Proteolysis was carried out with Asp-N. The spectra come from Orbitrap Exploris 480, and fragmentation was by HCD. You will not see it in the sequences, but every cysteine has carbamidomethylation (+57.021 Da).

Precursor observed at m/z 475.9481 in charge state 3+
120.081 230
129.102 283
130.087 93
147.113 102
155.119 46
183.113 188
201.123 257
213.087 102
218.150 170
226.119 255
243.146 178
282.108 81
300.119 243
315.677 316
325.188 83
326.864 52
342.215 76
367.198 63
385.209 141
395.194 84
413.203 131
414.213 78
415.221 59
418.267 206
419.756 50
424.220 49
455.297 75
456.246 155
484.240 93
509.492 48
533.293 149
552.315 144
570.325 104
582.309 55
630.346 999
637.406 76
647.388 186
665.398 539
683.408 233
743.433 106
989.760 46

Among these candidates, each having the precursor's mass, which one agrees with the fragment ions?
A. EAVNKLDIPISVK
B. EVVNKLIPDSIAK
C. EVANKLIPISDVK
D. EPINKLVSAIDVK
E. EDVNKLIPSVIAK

Answer: B
The number of matched b and y ions is 1 for A, 9 for B, 1 for C, 1 for D and 2 for E.

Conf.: 0.99
Explained peaks:
y6	630.346
b6-H2O	665.398
y6++	315.677
y1-H2O	129.102
a2	201.123
internal-PDS	300.119
b6	683.408
y4	418.267
internal-NK	243.146
y2	218.150
y5	533.293
b5-H2O	552.315
internal-IPDS	413.203
y7	743.433
b5	570.325
y1	147.113
internal-PD	213.087
internal-PDSIA	484.240
y1-NH3	130.087
internal-PDS-H2O	282.108
internal-VNK	342.215
internal-VNKL	455.297
y8-H2O++	419.756
b4-H2O	424.220